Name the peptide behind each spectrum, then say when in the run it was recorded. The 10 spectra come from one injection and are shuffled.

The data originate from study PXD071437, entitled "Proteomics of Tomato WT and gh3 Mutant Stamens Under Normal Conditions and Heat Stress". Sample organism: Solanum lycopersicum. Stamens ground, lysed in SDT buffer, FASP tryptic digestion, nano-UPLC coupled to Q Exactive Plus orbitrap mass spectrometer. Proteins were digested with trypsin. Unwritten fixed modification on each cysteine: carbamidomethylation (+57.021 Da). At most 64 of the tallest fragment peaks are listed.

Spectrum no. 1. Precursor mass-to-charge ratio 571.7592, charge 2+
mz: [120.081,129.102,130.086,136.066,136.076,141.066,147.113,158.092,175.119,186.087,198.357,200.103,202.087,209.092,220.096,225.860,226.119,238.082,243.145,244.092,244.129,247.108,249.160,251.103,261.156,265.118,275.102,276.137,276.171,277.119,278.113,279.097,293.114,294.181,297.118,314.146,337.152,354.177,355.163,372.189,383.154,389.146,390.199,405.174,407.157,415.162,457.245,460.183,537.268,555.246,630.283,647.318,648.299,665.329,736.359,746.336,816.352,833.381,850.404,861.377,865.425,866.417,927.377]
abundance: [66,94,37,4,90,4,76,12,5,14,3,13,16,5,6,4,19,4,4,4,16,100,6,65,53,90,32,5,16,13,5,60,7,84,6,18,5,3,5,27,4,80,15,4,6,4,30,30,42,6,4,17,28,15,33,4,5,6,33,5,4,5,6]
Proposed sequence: EYNAQFENK
Estimated confidence: confident
Fragment assignments:
129.102,y1-H2O
136.076,immonium Y
265.118,a2
389.146,b3-H2O
147.113,y1
120.081,immonium F
261.156,y2
537.268,y4
130.086,y1-NH3
736.359,y6
850.404,y7
275.102,b2-H2O
460.183,b4-H2O
648.299,y5-NH3
372.189,y3-H2O
314.146,internal-NAQ
647.318,y5-H2O
244.129,y2-NH3
390.199,y3
665.329,y5
186.087,internal-NA
277.119,internal-FE
200.103,internal-AQ
158.092,internal-NA-CO
293.114,b2
833.381,y7-NH3
407.157,b3
276.137,internal-QF
278.113,internal-YN
244.092,internal-EN
243.145,y2-H2O
Elution time: 31.9 minutes

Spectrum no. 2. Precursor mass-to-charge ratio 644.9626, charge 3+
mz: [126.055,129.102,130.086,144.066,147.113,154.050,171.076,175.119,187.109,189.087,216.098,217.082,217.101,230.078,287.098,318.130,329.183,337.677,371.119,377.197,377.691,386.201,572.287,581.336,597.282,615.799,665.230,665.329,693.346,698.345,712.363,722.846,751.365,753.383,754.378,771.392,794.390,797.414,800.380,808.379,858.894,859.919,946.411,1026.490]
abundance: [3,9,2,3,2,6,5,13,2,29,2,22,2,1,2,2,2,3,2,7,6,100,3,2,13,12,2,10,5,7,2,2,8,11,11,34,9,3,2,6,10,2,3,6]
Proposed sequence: SETNGDVSASVDPPMRDR
Estimated confidence: confident
Fragment assignments:
386.201,y6^2
771.392,y6
189.087,a2
217.082,b2
597.282,internal-PPMRD
175.119,y1
615.799,y11^2
753.383,y6-H2O
665.329,y12^2
377.197,y6-H2O^2
808.379,y15^2
377.691,y6-NH3^2
572.287,y10^2
337.677,y5^2
722.846,y13^2
216.098,internal-TN
187.109,internal-VS
318.130,b3
287.098,internal-NGD
Elution time: 39.6 minutes

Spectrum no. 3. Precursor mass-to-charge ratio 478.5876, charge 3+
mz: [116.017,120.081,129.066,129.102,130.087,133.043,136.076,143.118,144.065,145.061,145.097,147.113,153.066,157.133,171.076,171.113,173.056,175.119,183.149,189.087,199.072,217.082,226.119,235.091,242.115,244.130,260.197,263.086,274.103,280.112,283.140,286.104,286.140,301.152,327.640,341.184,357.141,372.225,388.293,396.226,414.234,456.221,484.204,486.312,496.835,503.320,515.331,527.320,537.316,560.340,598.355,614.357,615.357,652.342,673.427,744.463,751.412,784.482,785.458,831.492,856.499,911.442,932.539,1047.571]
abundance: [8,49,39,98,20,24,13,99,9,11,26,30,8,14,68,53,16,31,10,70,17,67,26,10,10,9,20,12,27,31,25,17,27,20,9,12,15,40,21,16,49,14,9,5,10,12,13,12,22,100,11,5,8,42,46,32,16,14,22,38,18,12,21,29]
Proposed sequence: TDGLDTSAIGDKIK
Estimated confidence: confident
Fragment assignments:
560.340,y5
129.102,y1-H2O
189.087,a2
217.082,b2
414.234,internal-IGDK
673.427,y6
831.492,y8
744.463,y7
147.113,y1
1047.571,y10
274.103,b3
286.140,internal-DGL
932.539,y9
388.293,y3
260.197,y2
130.087,y1-NH3
301.152,internal-GDK
199.072,b2-H2O
503.320,y4
484.204,b5-H2O
Elution time: 50.8 minutes

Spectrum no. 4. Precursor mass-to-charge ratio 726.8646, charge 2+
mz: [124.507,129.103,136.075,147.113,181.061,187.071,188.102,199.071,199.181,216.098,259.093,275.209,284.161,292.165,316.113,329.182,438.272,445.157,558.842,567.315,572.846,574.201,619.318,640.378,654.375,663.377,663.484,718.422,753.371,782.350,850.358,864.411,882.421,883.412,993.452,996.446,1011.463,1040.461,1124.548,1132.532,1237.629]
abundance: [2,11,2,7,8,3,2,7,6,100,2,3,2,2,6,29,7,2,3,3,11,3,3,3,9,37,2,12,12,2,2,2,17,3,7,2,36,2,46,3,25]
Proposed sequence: SQIIEEGEEYKK
Estimated confidence: confident
Fragment assignments:
216.098,b2
1124.548,y9
1011.463,y8
329.182,b3
1237.629,y10
882.421,y7
753.371,y6
129.103,y1-H2O
199.071,b2-NH3
993.452,y8-H2O
147.113,y1
438.272,y3
316.113,internal-EEG
275.209,y2
187.071,internal-EG
619.318,y10^2
567.315,y4
292.165,internal-YK
864.411,y7-H2O
136.075,immonium Y
445.157,internal-EEGE
259.093,internal-EE
188.102,a2
Elution time: 36.0 minutes

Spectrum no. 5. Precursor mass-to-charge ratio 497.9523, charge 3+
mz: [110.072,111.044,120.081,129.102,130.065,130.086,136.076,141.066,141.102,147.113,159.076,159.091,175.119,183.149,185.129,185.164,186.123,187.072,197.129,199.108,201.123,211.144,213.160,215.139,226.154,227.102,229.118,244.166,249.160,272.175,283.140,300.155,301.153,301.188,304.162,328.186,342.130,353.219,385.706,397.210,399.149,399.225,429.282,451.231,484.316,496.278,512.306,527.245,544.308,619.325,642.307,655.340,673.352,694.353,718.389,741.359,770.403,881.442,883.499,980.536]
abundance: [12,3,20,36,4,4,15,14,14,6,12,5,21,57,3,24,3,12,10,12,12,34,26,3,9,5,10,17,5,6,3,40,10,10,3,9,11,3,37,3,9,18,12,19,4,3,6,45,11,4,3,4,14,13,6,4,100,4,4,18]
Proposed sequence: ADIVLPIPEDGKPK
Estimated confidence: confident
Fragment assignments:
770.403,y7
527.245,internal-PEDGK
300.155,b3
385.706,y7^2
129.102,y1-H2O
980.536,y9
399.225,b4
244.166,y2
673.352,y6
187.072,b2
159.076,a2
429.282,y4
342.130,internal-PED
544.308,y5
301.153,internal-DGK
226.154,y2-H2O
328.186,internal-DIV
399.149,internal-PEDG
512.306,b5
147.113,y1
484.316,a5
130.086,y1-NH3
655.340,y6-H2O
Elution time: 64.9 minutes

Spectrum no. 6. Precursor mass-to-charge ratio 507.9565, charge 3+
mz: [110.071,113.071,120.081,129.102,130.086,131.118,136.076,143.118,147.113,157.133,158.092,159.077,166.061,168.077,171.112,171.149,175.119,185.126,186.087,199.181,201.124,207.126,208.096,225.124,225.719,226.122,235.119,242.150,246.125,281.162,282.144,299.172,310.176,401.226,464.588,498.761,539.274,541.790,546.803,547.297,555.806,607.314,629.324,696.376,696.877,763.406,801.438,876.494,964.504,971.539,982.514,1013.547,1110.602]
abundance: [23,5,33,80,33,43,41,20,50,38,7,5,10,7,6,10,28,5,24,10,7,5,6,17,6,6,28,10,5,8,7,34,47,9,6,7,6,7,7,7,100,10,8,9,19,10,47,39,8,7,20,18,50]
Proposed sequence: IQGIPHLRPAEYK
Estimated confidence: confident
Fragment assignments:
555.806,y9^2
129.102,y1-H2O
147.113,y1
1110.602,y9
310.176,y2
136.076,immonium Y
876.494,y7
299.172,b3
130.086,y1-NH3
235.119,internal-PH
186.087,internal-QG
110.071,immonium H
143.118,internal-GI-CO
1013.547,y8
225.124,b2-NH3
763.406,y6
607.314,y5
242.150,b2
696.376,y12-NH3^2
281.162,b3-H2O
158.092,internal-QG-CO
547.297,y9-NH3^2
546.803,y9-H2O^2
282.144,b3-NH3
498.761,y8-NH3^2
171.112,internal-GI
207.126,internal-PH-CO
Elution time: 49.5 minutes

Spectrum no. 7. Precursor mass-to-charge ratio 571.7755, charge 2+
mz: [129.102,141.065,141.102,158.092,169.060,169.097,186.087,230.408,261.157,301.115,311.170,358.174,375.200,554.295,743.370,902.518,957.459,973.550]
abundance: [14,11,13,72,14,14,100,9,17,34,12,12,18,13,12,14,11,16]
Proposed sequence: NADVGDPVNNK
Estimated confidence: confident
Fragment assignments:
186.087,b2
158.092,a2
301.115,b3
375.200,y3
261.157,y2
129.102,y1-H2O
169.060,b2-NH3
554.295,y5-NH3
358.174,y3-NH3
311.170,internal-PVN
743.370,y7
957.459,y9
Elution time: 26.9 minutes

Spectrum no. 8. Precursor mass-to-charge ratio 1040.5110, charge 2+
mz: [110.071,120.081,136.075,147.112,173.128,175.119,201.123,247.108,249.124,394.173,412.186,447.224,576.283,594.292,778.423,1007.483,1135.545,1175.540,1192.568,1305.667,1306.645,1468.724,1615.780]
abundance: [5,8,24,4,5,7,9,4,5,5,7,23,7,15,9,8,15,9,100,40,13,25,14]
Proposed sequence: SLYTFYIGQNDFTGNLAR
Estimated confidence: confident
Fragment assignments:
1192.568,y11
1305.667,y12
1468.724,y13
136.075,immonium Y
447.224,b4-H2O
1135.545,y10
594.292,b5-H2O
1615.780,y14
778.423,y7
1175.540,y11-NH3
201.123,b2
120.081,immonium F
1007.483,y9
175.119,y1
412.186,internal-YTF
394.173,internal-YTF-H2O
249.124,internal-TF
173.128,a2
Elution time: 90.2 minutes

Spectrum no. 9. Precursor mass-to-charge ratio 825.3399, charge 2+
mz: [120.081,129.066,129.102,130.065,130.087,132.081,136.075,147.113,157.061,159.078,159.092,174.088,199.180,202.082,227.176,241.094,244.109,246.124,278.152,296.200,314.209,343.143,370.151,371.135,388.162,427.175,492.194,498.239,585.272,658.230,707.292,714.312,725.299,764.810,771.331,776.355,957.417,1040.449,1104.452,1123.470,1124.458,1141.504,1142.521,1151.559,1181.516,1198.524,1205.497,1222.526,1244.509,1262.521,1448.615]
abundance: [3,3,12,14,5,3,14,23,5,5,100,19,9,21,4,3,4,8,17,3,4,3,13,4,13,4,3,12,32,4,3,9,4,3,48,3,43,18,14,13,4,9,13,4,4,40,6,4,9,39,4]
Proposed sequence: NSWGTM(+15.99)WGESGYMK
Estimated confidence: confident
Fragment assignments:
159.092,immonium W
771.331,y7
957.417,y8
1198.524,y11-CH4SO
1262.521,y11
585.272,y5
147.113,y1
202.082,b2
174.088,a2
1040.449,y9-CH4SO
278.152,y2
136.075,immonium Y
1104.452,y9
388.162,b3
370.151,b3-H2O
129.102,y1-H2O
498.239,y4
1141.504,y10-CH4SO
714.312,y6
1244.509,y11-H2O
1205.497,y10
130.087,y1-NH3
159.078,internal-GT
371.135,b3-NH3
427.175,b4-H2O
1448.615,y12
244.109,internal-WG
492.194,internal-WGTM(+15.99)
Elution time: 65.3 minutes

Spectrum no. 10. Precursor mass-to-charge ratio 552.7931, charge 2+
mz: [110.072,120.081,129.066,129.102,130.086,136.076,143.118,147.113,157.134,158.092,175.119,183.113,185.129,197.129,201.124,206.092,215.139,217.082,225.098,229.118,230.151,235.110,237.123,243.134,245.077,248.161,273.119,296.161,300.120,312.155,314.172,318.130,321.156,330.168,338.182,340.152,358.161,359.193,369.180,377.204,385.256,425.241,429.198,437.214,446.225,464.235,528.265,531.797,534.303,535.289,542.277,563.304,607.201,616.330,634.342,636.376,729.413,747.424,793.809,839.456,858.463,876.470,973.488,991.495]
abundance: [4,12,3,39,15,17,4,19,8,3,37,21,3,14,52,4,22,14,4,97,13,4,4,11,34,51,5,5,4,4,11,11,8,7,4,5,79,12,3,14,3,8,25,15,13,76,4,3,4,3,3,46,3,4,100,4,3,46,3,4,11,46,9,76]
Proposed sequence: IDELAVSETK
Estimated confidence: confident
Fragment assignments:
634.342,y6
229.118,b2
358.161,b3
464.235,y4
991.495,y9
201.124,a2
248.161,y2
876.470,y8
747.424,y7
563.304,y5
129.102,y1-H2O
245.077,internal-DE
429.198,internal-DELA
215.139,internal-EL-CO
147.113,y1
130.086,y1-NH3
377.204,y3
217.082,internal-SE
230.151,y2-H2O
446.225,y4-H2O
359.193,y3-H2O
314.172,internal-ELA
858.463,y8-H2O
318.130,internal-SET
243.134,internal-EL
973.488,y9-H2O
157.134,internal-LA-CO
330.168,a3
340.152,b3-H2O
296.161,internal-ELA-H2O
616.330,y6-H2O
300.120,internal-SET-H2O
729.413,y7-H2O
542.277,b5
185.129,internal-LA
Elution time: 42.0 minutes